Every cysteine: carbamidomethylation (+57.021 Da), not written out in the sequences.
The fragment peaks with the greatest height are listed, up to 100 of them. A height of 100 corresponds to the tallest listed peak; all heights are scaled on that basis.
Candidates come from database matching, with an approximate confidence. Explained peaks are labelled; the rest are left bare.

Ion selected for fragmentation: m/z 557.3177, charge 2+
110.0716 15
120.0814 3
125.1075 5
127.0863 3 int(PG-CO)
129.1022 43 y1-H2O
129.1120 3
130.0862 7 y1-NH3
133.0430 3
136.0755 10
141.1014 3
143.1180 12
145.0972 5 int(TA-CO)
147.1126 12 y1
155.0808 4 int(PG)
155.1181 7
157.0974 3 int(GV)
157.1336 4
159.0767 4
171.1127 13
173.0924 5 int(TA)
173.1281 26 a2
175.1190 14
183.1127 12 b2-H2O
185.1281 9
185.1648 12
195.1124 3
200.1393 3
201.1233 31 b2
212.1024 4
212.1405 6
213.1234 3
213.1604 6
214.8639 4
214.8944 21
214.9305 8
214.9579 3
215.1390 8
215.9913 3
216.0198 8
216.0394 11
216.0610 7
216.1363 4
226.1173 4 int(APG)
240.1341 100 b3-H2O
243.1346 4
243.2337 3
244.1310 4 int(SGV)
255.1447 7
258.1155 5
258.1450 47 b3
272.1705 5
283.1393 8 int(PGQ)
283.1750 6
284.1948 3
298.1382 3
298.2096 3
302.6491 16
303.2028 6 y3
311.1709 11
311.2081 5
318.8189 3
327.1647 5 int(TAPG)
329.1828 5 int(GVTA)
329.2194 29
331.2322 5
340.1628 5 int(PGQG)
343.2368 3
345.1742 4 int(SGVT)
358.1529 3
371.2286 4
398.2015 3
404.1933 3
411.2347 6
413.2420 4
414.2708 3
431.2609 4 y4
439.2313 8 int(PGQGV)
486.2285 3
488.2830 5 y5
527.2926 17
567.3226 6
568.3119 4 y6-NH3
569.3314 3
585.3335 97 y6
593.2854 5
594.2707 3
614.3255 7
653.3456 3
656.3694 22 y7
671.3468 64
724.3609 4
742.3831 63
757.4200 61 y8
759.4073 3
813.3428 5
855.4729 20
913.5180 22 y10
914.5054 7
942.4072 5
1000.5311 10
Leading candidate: LSGVTAPGQGVK
Confidence: 99%
Alternatives: n/a
Modified residues: none
Theoretical neutral mass: 1112.6190 Da
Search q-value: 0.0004
From protein: Translation elongation factor EF1B beta/delta subunit guanine nucleotide exchange domain-containing protein (LOC100829465, I1GSE3)
Species: Brachypodium distachyon
Stretches of unproven order: L1-S2, G10-V11

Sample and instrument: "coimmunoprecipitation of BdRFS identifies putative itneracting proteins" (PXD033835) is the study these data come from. Derived from Brachypodium distachyon. The peptides come from proteins digested with trypsin. The fragmentation method was HCD, and the measurements were made on Q Exactive HF.